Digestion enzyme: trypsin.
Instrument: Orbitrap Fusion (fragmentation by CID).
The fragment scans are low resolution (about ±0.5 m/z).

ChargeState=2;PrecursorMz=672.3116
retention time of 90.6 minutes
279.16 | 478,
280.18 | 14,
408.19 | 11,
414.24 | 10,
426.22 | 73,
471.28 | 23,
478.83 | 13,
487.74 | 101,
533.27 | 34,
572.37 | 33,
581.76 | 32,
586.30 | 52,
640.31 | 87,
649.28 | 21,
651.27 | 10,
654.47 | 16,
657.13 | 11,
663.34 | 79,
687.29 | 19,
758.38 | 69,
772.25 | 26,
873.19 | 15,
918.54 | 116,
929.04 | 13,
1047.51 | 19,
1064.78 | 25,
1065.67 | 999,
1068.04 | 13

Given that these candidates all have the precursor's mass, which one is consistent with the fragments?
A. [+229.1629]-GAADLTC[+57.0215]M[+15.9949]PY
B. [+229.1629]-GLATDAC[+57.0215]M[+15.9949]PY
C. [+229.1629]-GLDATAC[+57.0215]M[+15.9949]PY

B: [+229.1629]-GLATDAC[+57.0215]M[+15.9949]PY. Matched ions (b and y): 8 for A, 12 for B and 8 for C.

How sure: 99%
Ion assignments: {"b8": 1065.67, "y2": 279.16, "b7": 918.54, "precursor-H2O^2": 663.34, "y3": 426.22, "b6": 758.38, "y4": 586.30, "b4": 572.37, "y6": 772.25, "b3": 471.28, "b8-H2O": 1047.51}